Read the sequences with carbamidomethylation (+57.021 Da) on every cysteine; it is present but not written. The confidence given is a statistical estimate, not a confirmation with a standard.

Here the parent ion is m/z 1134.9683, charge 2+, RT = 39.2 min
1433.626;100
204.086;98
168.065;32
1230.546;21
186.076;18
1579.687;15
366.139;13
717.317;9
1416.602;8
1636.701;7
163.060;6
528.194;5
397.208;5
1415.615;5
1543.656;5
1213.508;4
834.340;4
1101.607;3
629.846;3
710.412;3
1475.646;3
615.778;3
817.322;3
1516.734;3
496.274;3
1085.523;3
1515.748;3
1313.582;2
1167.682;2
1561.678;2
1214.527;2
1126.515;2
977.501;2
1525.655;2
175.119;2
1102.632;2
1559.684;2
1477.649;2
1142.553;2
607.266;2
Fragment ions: {"y3 +SYK": 397.208, "y4 +V": 496.274, "y6 +TL": 710.412, "b7": 834.340, "b7-NH3": 817.322, "HexNAc-2H2O": 168.065, "HexNAc-H2O": 186.076, "HexNAc": 204.086, "HexHexNAc": 366.139, "Hex2HexNAc": 528.194, "Y0^2": 615.778, "Y1^2": 717.317, "Y0": 1230.546, "Y1": 1433.626, "Y1+Fuc": 1579.687, "Y2": 1636.701}
Leading candidate: CMN[Glycan:HexNAc2Hex3Fuc1]DTLVSYK
Confidence: fairly high
Alternative assignments: none
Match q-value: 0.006 | Taxon: Nasonia vitripennis | Stretches of unproven order: C1-D4, T5-L6, S8-K10

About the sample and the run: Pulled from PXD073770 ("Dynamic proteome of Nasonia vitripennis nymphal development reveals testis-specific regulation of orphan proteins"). Source species: Nasonia vitripennis. enzyme=trypsin. Data were collected on Q Exactive HF.